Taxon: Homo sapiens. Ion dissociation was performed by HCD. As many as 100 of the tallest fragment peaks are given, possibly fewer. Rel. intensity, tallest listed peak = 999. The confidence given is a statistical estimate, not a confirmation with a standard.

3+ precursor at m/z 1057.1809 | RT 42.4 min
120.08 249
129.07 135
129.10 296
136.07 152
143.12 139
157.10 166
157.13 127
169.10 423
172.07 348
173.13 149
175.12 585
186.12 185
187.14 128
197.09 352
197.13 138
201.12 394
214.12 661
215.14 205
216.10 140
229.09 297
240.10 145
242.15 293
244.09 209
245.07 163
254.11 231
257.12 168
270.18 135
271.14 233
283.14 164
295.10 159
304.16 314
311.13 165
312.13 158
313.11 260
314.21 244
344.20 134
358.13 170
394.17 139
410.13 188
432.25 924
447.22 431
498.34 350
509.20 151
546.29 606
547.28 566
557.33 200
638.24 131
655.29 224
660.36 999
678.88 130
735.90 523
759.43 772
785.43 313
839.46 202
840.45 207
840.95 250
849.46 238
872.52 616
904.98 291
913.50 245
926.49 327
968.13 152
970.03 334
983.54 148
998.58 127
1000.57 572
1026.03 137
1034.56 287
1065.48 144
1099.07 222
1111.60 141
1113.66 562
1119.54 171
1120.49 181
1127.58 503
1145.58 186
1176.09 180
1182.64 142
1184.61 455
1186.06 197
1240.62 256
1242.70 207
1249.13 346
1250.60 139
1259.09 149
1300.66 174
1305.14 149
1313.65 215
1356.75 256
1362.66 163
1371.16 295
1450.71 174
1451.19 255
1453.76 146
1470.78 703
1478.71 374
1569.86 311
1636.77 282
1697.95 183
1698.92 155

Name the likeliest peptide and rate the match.
VNGGTDEENGEELQQVNNELQLVLDKER (99%)

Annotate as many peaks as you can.
172.07 NG internal, 175.12 y1, 186.12 a2, 197.09 b2-NH3, 214.12 b2, 216.10 GGT internal, 229.09 NN internal, 242.15 LQ internal, 244.09 EN internal, 245.07 DE internal, 254.11 b3-NH3, 257.12 QQ internal, 271.14 b3, 304.16 y2, 311.13 b4-NH3, 432.25 y3, 547.28 y4, 557.33 y9(2+), 660.36 y5, 678.88 y11(2+), 735.90 y12(2+), 759.43 y6, 785.43 y13(2+), 840.45 y14-H2O(2+), 840.95 y14-NH3(2+), 849.46 y14(2+), 872.52 y7, 904.98 y15-NH3(2+), 913.50 y15(2+), 970.03 y16(2+), 983.54 y8-NH3, 1000.57 y8, 1026.03 y17-NH3(2+), 1034.56 y17(2+), 1099.07 y18(2+), 1113.66 y9, 1127.58 y19(2+), 1176.09 y20-NH3(2+), 1184.61 y20(2+), 1240.62 y21-NH3(2+), 1242.70 y10, 1249.13 y21(2+), 1305.14 y22-NH3(2+), 1313.65 y22(2+), 1356.75 y11, 1362.66 y23-NH3(2+), 1371.16 y23(2+), 1453.76 y12-NH3, 1470.78 y12, 1478.71 y26(2+), 1569.86 y13

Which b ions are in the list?
b2 and b3.